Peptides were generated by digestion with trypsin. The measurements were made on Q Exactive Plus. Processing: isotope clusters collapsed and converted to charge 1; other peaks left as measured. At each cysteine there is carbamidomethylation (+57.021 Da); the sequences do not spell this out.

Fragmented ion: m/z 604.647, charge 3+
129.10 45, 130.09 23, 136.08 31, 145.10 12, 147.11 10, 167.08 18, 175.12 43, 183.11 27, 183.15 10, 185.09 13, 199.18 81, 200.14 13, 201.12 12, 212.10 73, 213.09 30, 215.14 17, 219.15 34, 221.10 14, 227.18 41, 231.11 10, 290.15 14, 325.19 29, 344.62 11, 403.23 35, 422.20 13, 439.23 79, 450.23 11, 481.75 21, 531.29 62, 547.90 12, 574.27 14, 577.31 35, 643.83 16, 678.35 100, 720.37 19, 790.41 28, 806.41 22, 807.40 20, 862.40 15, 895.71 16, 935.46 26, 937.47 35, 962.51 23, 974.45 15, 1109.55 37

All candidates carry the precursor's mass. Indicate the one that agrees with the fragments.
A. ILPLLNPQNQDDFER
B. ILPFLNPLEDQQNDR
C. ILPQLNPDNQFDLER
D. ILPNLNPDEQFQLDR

D; ILPNLNPDEQFQLDR.

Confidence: confident
Peak identities:
y1: 175.12
a2: 199.18
b2: 227.18
y2: 290.15
int LPN: 325.19
y3: 403.23
int PNLN: 439.23
y4: 531.29
y9++: 574.27
y5: 678.35
y6: 806.41
y7: 935.46